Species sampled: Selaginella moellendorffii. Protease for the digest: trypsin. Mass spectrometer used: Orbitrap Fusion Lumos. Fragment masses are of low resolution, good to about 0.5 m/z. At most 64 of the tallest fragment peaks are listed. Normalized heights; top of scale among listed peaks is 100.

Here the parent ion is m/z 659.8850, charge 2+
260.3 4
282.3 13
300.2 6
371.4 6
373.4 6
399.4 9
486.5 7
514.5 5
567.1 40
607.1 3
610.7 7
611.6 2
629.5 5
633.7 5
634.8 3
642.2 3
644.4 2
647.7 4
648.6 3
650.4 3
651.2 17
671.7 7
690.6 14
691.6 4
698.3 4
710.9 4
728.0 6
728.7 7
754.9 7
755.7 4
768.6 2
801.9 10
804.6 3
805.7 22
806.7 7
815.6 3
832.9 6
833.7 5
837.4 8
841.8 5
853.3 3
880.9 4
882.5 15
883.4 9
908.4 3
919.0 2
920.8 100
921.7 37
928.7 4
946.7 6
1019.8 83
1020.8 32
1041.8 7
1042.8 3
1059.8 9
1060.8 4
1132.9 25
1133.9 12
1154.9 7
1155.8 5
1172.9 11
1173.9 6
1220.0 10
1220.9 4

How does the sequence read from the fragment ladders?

The precursor ion at m/z 659.8850 carries charge 2+, so its neutral mass is 1317.755 Da.

The y series goes from the C-terminus, and its starting value is water plus a proton (19.018):
y? 373.4: +354.4 = a stretch of undetermined residues
y? 633.7: +260.3 = possibly E + M, or F + L/I, or L/I + M(+15.99), or P + Y
y? 690.6: +56.9 = G
y? 805.7: +115.1 = D
y? 920.8: +115.1 = D
y? 1019.8: +99.0 = V
y? 1132.9: +113.1 = L/I
y? 1220.0: +87.1 = S
Interval from the last y ion to the full peptide (MH+): 98.8 = V

For the b series, read from the N-terminus and start from a proton (1.007):
b? 399.4: +398.4 = a stretch of undetermined residues
b? 514.5: +115.1 = D
b? 629.5: +115.0 = D
b? 946.7: +317.2 = possibly M + W
b? 1059.8: +113.1 = L/I
b? 1172.9: +113.1 = L/I
From the final b ion to the full peptide (MH+, water subtracted): 127.9 = K/Q

So far the sequence reads VSLVDDG[gap 260.3]LL(K/Q), with masses in place of the unread parts. Read L as L or I.

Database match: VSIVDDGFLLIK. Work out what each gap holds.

FL accounts for the 260.3 gap (calc. 260.152).
Peptide mass: 1317.754 Da (calculated).

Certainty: high
Fragment ions:
920.8 y8
1019.8 y9
567.1 y10++
921.7 y8 iso1
1020.8 y9 iso1
1132.9 y10
805.7 y7
651.2 precursor-H2O++
690.6 y6
282.3 b3-H2O
1133.9 y10 iso1
1172.9 b11
1220.0 y11
1059.8 b10
399.4 b4
610.7 y11++
1154.9 b11-H2O
806.7 y7 iso1
1041.8 b10-H2O
373.4 y3
1173.9 b11 iso1
946.7 b9
629.5 b6
633.7 y5
1155.8 b11-H2O iso1
514.5 b5
1060.8 b10 iso1
928.7 b9-H2O
1220.9 y11 iso1
691.6 y6 iso1
1042.8 b10-H2O iso1
815.6 b8-H2O